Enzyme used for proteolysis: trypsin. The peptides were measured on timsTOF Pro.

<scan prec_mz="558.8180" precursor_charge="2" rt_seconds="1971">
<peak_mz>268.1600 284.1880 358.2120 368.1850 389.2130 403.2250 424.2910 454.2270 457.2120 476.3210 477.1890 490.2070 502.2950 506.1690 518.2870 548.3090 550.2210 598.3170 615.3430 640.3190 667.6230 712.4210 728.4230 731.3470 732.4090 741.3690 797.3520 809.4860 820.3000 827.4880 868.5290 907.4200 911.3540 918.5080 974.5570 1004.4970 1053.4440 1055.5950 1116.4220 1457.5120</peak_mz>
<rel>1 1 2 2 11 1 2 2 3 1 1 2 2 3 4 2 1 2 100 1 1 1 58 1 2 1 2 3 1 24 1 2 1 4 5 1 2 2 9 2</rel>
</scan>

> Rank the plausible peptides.
#1 AAFVIPTLER (confidence 0.99)

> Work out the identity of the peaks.
- 518.2870: y4
- 615.3430: y5
- 728.4230: y6
- 827.4880: y7
- 974.5570: y8
- 389.2130: b4
- 502.2950: b5
- 598.3170: y5-NH3
- 809.4860: y7-H2O

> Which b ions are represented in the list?
b4 and b5.